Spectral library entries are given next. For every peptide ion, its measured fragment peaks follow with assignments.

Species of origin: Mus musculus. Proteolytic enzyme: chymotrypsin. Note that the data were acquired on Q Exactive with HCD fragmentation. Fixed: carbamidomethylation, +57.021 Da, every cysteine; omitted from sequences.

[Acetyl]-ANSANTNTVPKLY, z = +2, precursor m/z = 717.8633
136.0748; 0.05 <Imm-Y>
154.6627; 0.02
155.7565; 0.02
157.4339; 0.02
158.4621; 0.02
167.3329; 0.02
182.0805; 0.04 <y1>
184.0714; 0.03
213.0844; 0.03
216.0972; 0.04 <int. NT>
226.1543; 0.65 <int. PK>
228.0970; 0.09 <b2>
270.1819; 0.04
273.1174; 0.02 <int. NSA>
287.1346; 0.05 <a3>
295.1646; 0.04 <y2>
297.1178; 0.31 <b3-H2O>
297.1921; 0.04
311.2448; 0.03
315.1288; 0.11 <b3>
321.2291; 0.02
339.2386; 0.32 <int. PKL>
341.1452; 0.02
368.1549; 0.34 <b4-H2O>
369.1514; 0.03
386.1664; 0.10 <b4>
387.1644; 0.03
413.1771; 0.08
423.2589; 0.10 <y3>
438.3061; 0.03 <int. VPKL>
456.1746; 0.04
481.2493; 0.02
512.2458; 0.03
520.2383; 0.05
520.3120; 1.00 <y4>
527.2376; 0.02
541.3709; 0.08
583.2427; 0.03 <b6-H2O>
601.2590; 0.11 <b6>
619.3795; 0.03 <y5>
639.3071; 0.02
682.8585; 0.03
724.3256; 0.02
780.3284; 0.04
781.3134; 0.10
798.3334; 0.22 <b8-H2O>
816.3391; 0.04 <b8>
936.5273; 0.03
1049.5603; 0.09 <y9>
1120.5854; 0.03
1204.0282; 0.02
1450.9432; 0.03
Match probability: 0.99

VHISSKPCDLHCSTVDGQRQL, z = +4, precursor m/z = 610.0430
133.0416; 0.04 <Imm-C(cam)>
166.0599; 0.26
173.1262; 0.05
209.1385; 0.07 <a2>
216.1326; 0.05 <int. SK>
220.1059; 0.38
222.8936; 0.04
223.1529; 0.06 <int. HI-CO>
237.1323; 1.00 <b2>
251.1485; 0.04 <int. HI>
350.2146; 0.26 <b3>
436.5380; 0.06
438.5397; 0.04
444.5424; 0.05
445.8670; 0.05
448.5503; 0.05
478.8878; 0.06 <b12+++>
479.2217; 0.07 <b12+++ isotope>
492.5566; 0.04
496.5534; 0.04
502.5580; 0.06
502.8916; 0.06
505.7542; 0.04
507.8986; 0.08 <b13+++>
519.7516; 0.04
529.5745; 0.06
529.9106; 0.15
535.5770; 0.20
541.9120; 0.05
576.5228; 0.04
580.2574; 0.04
581.0209; 0.06
585.2803; 0.07
585.5286; 0.13
585.7772; 0.14
588.7817; 0.07
601.3423; 0.60 <y5>
613.2832; 0.04
623.8140; 0.05
637.8117; 0.07 <b11++>
638.3220; 0.04
675.8004; 0.04
684.8068; 0.05
696.6514; 0.07 <y18+++>
696.9882; 0.18
699.3384; 0.07 <y6-NH3>
707.3395; 0.05 <y12++>
716.3621; 0.89 <y6>
729.0109; 0.06
734.3430; 0.15 <y19+++>
734.6783; 0.28 <y19+++ isotope>
788.3619; 0.07
802.8671; 0.05 <b14-H2O++>
812.3632; 0.07
815.4253; 0.31 <y7>
884.3979; 0.05 <y15-H2O++>
884.8817; 0.05 <y15-NH3++>
893.3975; 0.29 <y15++>
916.4803; 0.18 <y8>
925.4113; 0.04
1003.5078; 0.21 <y9>
1163.5298; 0.05 <y10>
1755.9507; 0.04
2173.6680; 0.04
Match probability: 0.99

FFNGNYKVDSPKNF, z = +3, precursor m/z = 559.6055
133.1901; 0.04
136.0745; 0.11 <Imm-Y>
144.8641; 0.05
165.0535; 0.09
166.0848; 0.10 <y1>
172.0706; 0.05 <int. NG>
182.0795; 0.09
226.1541; 0.29 <int. PK>
246.0753; 0.06
262.1189; 0.05 <y2-H2O>
263.1011; 0.21 <y2-NH3>
267.1485; 1.00 <a2>
280.1283; 0.23 <y2>
295.1415; 0.07 <b2>
449.1797; 0.07 <b4-NH3>
487.7058; 0.05
490.2782; 0.05
505.2759; 0.10 <y4>
552.2762; 0.06
592.2992; 0.07 <y5>
600.7913; 0.07
603.2861; 0.12
610.2814; 0.09
623.8339; 0.07
674.8185; 0.07
683.3213; 0.07 <y12-NH3++>
691.8374; 0.08 <y12++>
692.3361; 0.10 <y12++ isotope>
707.3269; 0.08 <y6>
708.3503; 0.07
806.4068; 0.08 <y7>
861.3911; 0.09
878.3996; 0.07
1026.4766; 0.07
Match probability: 0.99